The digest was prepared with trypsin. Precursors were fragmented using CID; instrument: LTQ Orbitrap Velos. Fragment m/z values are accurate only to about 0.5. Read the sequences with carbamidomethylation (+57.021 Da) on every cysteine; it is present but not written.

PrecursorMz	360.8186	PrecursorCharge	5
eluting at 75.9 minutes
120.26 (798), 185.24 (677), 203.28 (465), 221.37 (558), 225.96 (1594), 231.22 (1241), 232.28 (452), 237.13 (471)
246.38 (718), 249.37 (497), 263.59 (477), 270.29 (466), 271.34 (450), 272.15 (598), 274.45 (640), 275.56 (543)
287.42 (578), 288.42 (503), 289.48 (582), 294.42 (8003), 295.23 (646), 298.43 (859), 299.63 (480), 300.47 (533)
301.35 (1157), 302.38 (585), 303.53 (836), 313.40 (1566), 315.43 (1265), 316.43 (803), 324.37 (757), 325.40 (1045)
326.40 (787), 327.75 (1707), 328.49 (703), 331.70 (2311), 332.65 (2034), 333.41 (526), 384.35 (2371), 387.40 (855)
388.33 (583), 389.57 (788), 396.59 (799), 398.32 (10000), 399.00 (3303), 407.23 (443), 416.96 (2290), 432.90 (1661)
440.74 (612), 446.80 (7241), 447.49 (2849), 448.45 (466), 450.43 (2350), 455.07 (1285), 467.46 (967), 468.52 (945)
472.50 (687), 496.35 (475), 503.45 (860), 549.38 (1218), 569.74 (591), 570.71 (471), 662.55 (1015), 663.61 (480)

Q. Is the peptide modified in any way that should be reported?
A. Yes, the peptide has a heavy SILAC label on R1, a heavy SILAC label on K2 and a heavy SILAC label on R14.

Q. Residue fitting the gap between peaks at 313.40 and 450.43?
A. The residue matching the gap of 137.03 is histidine (H), residue mass 137.06.

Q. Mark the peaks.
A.
185.24	y1
313.40	y2
450.43	y3
225.96	y3^2
549.38	y4
662.55	y5
446.80	y7^2
503.45	y8^2
303.53	b2
455.07	b7^2
398.32	b6^2 or b3-18
663.61	y5 M+1

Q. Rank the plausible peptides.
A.
1. R(+10.01)K(+8.01)LEHLITELVHQR(+10.01) (0.99)

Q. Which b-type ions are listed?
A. b2 and b7.

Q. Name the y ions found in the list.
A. y1, y2, y3, y4, y5, y7 and y8.